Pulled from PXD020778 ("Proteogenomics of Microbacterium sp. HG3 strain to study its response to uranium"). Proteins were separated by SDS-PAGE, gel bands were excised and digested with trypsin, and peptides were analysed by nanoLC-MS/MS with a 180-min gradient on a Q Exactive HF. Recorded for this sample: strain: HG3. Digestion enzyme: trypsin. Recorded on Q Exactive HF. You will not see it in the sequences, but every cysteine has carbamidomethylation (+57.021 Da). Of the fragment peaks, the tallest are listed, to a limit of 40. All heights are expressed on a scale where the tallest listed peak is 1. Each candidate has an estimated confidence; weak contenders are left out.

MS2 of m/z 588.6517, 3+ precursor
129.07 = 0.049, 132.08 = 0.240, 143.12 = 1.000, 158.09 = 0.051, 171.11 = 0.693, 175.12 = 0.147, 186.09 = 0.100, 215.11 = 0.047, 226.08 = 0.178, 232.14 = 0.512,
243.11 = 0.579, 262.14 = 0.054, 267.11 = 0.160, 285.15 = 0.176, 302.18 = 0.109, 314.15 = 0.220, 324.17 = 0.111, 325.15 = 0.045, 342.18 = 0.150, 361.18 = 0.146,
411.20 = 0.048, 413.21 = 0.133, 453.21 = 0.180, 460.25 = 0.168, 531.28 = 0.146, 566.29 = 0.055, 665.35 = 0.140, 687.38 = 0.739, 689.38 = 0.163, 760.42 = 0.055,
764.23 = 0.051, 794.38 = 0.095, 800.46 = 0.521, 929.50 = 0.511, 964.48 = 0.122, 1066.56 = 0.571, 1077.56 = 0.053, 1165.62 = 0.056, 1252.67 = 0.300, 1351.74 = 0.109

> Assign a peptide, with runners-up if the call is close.
1) VANQVSVHEIVGAVEGR, near certain

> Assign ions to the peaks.
143.12 (a2), 687.38 (y7), 171.11 (b2), 243.11 (int. NQ), 1066.56 (y10), 800.46 (y8), 232.14 (y2), 929.50 (y9), 1252.67 (y12), 314.15 (int. ANQ), 453.21 (int. SVHE), 285.15 (b3), 460.25 (y4), 267.11 (int. HE), 342.18 (int. NQV), 175.12 (y1), 361.18 (y3), 531.28 (y5), 413.21 (b4), 964.48 (b9), 324.17 (int. SVH), 1351.74 (y13), 186.09 (int. AN), 1165.62 (y11), 1077.56 (b10), 158.09 (y1-17), 129.07 (int. GA), 215.11 (y2-17)

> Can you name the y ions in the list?
y1, y2, y3, y4, y5, y7, y8, y9, y10, y11, y12 and y13.